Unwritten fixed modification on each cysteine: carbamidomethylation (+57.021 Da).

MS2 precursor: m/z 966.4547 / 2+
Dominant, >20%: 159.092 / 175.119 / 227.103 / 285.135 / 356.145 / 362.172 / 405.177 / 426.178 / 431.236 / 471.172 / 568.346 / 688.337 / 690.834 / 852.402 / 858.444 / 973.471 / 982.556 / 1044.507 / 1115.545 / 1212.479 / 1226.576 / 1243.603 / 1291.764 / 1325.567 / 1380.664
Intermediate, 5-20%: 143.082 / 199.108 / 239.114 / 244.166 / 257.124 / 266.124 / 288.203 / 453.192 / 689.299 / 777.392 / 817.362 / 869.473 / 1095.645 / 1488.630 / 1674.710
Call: [+43.0058]-VFDFHQAADGIQEQQR 0.99
Modifications: carbamylation on the N-terminus; Precursor mass error: +1.4 ppm; Observed mass: 1930.895 Da; Residues the ladder does not order: F2-D3, G10-I11, Q12-E13
Peak identities:
143.08  b1
175.12  y1
257.12  internal QQ
266.12  internal HQ
285.14  internal FH
405.18  b3
431.24  y3
688.34  y5
689.30  b5
690.83  y12(2+)
817.36  b6
858.44  y7
973.47  y8
1044.51  y9
1115.55  y10
1243.60  y11
1380.66  y12

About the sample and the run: Sample species: Homo sapiens. Sample details: clinical group: histologically normal; time: adult; material: monocytes; extract: basic reversed-phase peptide fractionation; method: basic reversed-phase fractionation, LTQ Orbitrap Elite; fraction: 10. Fragmentation technique: HCD.